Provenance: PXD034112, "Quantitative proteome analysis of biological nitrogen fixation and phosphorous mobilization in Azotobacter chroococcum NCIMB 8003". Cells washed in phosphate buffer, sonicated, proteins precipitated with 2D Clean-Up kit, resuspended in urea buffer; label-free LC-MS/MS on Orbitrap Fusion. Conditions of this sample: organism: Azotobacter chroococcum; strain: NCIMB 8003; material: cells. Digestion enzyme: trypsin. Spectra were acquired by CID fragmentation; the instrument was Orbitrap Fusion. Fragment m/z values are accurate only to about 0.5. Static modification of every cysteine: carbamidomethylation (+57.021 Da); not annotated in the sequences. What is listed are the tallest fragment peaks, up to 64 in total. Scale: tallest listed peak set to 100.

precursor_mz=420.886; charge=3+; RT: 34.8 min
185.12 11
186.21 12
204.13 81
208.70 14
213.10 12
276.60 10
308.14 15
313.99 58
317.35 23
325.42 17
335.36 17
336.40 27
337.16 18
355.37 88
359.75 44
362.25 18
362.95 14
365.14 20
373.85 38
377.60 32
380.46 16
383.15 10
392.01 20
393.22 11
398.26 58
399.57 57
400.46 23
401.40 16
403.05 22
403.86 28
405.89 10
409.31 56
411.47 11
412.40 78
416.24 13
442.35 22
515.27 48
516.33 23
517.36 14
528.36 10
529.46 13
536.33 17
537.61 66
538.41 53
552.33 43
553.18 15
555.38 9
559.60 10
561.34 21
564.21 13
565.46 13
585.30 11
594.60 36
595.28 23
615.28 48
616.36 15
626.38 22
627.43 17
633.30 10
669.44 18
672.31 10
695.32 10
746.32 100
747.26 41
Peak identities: 746.32: b(7)+, 204.13: y(2)+, 615.28: b(6)+, 515.27: y(5)+, 747.26: b(7)+ isotope, 373.85: b(7)++, 616.36: b(6)+ isotope, 308.14: b(6)++, 416.24: y(4)+, 529.46: b(10)++ or y(10)-H2O++, 186.21: b(2)+ or y(2)-H2O+
Best match: KGDLSNMVPDGK [firm]
Chemical formula: C52H89N15O19S
Matched intensity: 24%
Cleavages seen: 4 of 11
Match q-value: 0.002
Neutral mass: 1259.636 Da
Order not shown by the fragments: K1-N6, P9-D10, G11-K12